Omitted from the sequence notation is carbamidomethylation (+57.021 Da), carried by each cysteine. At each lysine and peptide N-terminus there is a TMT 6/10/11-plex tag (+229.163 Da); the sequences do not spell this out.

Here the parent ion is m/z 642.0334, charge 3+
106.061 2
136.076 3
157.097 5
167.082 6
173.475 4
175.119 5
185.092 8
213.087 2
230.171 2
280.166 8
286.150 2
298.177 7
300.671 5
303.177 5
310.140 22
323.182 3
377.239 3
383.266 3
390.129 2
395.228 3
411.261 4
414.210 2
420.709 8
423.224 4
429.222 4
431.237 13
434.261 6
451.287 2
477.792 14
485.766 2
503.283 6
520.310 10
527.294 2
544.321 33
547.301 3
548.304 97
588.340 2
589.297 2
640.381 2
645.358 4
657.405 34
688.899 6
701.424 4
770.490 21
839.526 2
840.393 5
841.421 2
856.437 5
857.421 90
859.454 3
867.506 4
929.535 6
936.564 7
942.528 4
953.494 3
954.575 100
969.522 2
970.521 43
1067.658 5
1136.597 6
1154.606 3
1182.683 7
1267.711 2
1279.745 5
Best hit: FGNPPDLPSLLLQQR, probability 0.99
Molecular formula: C85[13C]4H143N22[15N]O24; Monoisotopic mass: 1923.0781 Da; Matched intensity: 74%
Annotated peaks: 157.097: int(PS-CO), 167.082: int(PS-H2O), 175.119: y(1), 185.092: int(PS), 213.087: int(PD), 230.171: intact tag, 280.166: int(LPS-H2O), 286.150: y(2)-NH3, 298.177: int(LPS), 303.177: y(2), 310.140: int(PPD), 377.239: b(1), 411.261: int(LPSL), 414.210: y(3)-NH3, 423.224: int(PPDL), 431.237: y(3), 434.261: b(2), 477.792: y(8)²⁺, 520.310: a(3), 527.294: y(4)-NH3, 544.321: y(4), 548.304: b(3), 645.358: b(4), 657.405: y(5), 688.899: y(12)²⁺, 770.490: y(6), 936.564: y(8)-H2O, 942.528: a(7), 953.494: b(7)-NH3, 954.575: y(8), 970.521: b(7), 1067.658: y(9), 1136.597: b(9)-H2O, 1154.606: b(9), 1182.683: y(10), 1279.745: y(11)

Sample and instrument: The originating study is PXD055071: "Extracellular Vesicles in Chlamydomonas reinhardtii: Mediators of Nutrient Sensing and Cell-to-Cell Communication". Taxon: Chlamydomonas reinhardtii. Proteolysis was carried out with trypsin. Measured on Orbitrap Fusion (HCD).